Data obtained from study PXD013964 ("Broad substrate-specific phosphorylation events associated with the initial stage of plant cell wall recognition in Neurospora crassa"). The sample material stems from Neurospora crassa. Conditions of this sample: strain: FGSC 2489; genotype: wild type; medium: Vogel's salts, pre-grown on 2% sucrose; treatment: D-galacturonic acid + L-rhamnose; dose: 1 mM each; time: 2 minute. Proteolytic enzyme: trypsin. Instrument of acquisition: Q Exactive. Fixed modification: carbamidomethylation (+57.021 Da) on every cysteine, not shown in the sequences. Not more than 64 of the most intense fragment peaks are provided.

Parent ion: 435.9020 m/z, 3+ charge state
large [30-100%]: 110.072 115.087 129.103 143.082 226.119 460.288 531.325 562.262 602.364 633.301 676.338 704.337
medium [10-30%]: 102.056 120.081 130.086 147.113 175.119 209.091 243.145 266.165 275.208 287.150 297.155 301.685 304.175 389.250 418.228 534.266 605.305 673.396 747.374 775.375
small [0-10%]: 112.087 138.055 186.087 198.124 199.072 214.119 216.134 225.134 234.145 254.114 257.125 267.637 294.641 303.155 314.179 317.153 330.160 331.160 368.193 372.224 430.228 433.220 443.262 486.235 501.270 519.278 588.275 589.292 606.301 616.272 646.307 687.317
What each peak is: 147.113 (y1 +K), 275.208 (y2 +K), 389.250 (y3 +N), 460.288 (y4 +A), 531.325 (y5 +A), 266.165 (y5(2+)), 602.364 (y6 +A), 301.685 (y6(2+)), 673.396 (y7 +A), 304.175 (b2 +FR), 433.220 (b3 +E), 562.262 (b4 +E), 633.301 (b5 +A), 317.153 (b5(2+)), 704.337 (b6 +A), 775.375 (b7 +A), 129.103 (y1-H2O), 130.086 (y1-NH3), 372.224 (y3-NH3), 443.262 (y4-NH3), 287.150 (b2-NH3), 616.272 (b5-NH3), 687.317 (b6-NH3), 534.266 (a4), 605.305 (a5), 676.338 (a6), 747.374 (a7), 430.228 (prec-NH3(3+)), 115.087 (int AA-CO), 143.082 (int AA), 186.087 (int AN), 214.119 (int AAA), 243.145 (int NK), 257.125 (int AAN), 102.056 (immonium E), 112.087 (immonium R-NH3), 120.081 (immonium F)
Suggested sequence: FREEAAAAANKK 0.99
PTMs: none; Precursor error: +0.4 ppm; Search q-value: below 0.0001; Protein: Cytochrome c oxidase assembly protein (cyt-1, Q7SER7); Protein positions: 121-132; Species: Neurospora crassa; Observed mass: 1304.684 Da; Residues the ladder does not order: F1-R2